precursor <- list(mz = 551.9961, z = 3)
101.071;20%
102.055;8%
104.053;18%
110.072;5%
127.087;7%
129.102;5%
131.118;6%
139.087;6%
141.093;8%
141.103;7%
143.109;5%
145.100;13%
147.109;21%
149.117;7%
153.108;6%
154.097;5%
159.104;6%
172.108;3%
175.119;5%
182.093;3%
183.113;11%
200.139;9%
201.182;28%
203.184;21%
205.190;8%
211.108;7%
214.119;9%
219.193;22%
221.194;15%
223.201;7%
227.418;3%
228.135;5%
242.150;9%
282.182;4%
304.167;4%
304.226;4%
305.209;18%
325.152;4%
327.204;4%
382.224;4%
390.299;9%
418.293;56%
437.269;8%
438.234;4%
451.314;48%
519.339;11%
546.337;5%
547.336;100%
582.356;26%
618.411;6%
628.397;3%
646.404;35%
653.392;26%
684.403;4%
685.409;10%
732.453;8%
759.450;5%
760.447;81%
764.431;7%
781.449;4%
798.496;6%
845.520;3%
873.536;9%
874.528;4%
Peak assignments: 451.314 = y1 | 582.356 = y2 | 653.392 = y3 | 781.449 = y4 | 418.293 = b1 | 547.336 = b2 | 646.404 = b3 | 760.447 = b4 | 873.536 = b5 | 764.431 = y4-NH3 | 628.397 = b3-H2O | 390.299 = a1 | 519.339 = a2 | 618.411 = a3 | 732.453 = a4 | 200.139 = internal NL-CO | 214.119 = internal VN | 228.135 = internal NL | 242.150 = internal LQ | 101.071 = immonium Q | 102.055 = immonium E | 104.053 = immonium M | 305.209 = whole tag
Peptide call: [iTRAQ8plex]-LEVNLQAMK[iTRAQ8plex], confident, 99%
Chemical formula: C59[13C]14H128N18[15N]2O20S | Calculated mass: 1652.9745 Da | Precursor error: -4.8 ppm

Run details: Sampled organism(s): Capra hircus. Experimental condition: strain: Anhui white goat; material: ovary; itraq mix: prepubertal and pubertal ovaries. Protease for the digest: trypsin. MS used: Q Exactive HF.